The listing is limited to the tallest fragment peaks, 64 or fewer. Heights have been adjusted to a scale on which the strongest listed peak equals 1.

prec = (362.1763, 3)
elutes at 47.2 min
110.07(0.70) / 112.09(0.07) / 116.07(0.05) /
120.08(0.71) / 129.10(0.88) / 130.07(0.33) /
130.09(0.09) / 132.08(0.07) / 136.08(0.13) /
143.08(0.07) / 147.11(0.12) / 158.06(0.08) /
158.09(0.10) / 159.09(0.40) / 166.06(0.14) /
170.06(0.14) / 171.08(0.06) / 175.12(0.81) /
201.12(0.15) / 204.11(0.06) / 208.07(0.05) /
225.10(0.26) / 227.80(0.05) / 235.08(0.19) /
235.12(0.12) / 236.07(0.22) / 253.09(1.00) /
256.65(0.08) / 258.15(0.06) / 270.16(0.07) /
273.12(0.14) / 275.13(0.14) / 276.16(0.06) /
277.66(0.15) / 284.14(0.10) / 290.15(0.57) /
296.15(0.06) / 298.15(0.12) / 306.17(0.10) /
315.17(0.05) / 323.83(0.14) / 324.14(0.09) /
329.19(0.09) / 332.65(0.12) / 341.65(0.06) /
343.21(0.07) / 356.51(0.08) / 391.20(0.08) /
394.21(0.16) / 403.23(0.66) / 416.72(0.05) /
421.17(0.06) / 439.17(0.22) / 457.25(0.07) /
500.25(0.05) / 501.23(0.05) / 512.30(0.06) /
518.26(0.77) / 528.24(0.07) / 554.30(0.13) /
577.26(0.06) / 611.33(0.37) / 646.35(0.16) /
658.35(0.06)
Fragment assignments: 175.12: y1+; 290.15: y2+; 403.23: y3+; 518.26: y4+; 646.35: y5+; 416.72: y6++; 323.83: y7+++; 253.09: b2+; 439.17: b3+; 284.14: b4++; 341.65: b5++; 158.09: y1-NH3+; 273.12: y2-NH3+; 500.25: y4-H2O+; 501.23: y4-NH3+; 235.08: b2-H2O+; 421.17: b3-H2O+; 275.13: b4-H2O++; 332.65: b5-H2O++; 225.10: a2+; 356.51: precursor-NH3+++; 110.07: imm. H; 112.09: imm. R-NH3; 159.09: imm. W
Leading candidate: DHWKDLDR
ID confidence: 0.99
Modified residues: none; Error: -2.5 ppm; Share of listed intensity explained: 55%; Bonds covered: 7 of 7; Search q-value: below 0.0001; Organism: Mus musculus; Order not shown by the fragments: none

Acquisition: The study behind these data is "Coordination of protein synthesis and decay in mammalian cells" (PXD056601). Biological source: Mus musculus. Protease: trypsin. Instrument: Orbitrap Exploris 480, HCD.